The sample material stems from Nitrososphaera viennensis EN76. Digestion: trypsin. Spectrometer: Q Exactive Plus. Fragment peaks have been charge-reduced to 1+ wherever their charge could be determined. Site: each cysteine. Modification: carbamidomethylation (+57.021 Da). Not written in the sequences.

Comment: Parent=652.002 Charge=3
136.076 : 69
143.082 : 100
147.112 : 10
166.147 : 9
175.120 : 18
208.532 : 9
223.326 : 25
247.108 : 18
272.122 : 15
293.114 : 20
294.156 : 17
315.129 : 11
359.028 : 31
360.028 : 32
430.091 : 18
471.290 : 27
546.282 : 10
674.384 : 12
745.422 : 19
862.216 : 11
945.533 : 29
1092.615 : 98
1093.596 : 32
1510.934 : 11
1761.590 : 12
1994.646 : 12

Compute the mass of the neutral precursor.
The calculation (m/z − 1.00728) × 3 returns 1952.984 Da.

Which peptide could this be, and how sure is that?
* AAEYENAIFSLAKELER, 99%

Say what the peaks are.
- 136.076: immonium Y
- 143.082: b2
- 175.120: y1
- 272.122: b3
- 293.114: int(EY)
- 315.129: int(ENA)
- 546.282: y4
- 674.384: y5
- 745.422: y6
- 945.533: y8
- 1092.615: y9

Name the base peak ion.
The m/z 143.082 peak is b2, meaning the first 2 residues (AA), charge 1+.

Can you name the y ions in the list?
y1, y4, y5, y6, y8 and y9.

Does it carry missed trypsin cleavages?
1 skipped, after K13.

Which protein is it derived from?
A-type ATP synthase subunit D (atpD, A0A060HTX6), residues 145 to 161.